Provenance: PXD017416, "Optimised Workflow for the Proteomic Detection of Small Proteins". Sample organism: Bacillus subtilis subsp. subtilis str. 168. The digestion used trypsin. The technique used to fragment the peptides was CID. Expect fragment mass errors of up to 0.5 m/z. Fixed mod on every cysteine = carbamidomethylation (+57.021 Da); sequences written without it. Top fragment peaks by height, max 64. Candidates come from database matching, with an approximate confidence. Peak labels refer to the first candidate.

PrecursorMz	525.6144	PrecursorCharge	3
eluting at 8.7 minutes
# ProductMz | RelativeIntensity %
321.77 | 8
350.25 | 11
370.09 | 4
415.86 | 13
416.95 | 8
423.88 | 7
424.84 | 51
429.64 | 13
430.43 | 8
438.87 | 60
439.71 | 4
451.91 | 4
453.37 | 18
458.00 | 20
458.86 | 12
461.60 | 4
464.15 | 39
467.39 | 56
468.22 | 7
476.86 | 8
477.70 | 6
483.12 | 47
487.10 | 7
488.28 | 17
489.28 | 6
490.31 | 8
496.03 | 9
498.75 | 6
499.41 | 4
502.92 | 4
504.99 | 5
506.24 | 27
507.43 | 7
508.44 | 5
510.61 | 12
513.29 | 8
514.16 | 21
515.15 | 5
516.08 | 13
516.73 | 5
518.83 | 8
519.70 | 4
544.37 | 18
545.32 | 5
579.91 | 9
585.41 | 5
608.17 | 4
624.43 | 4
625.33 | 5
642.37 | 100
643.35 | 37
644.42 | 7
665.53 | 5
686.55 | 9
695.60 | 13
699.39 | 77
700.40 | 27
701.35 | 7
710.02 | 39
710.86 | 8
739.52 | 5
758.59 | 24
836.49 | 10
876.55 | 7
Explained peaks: none made
Peptide call: none found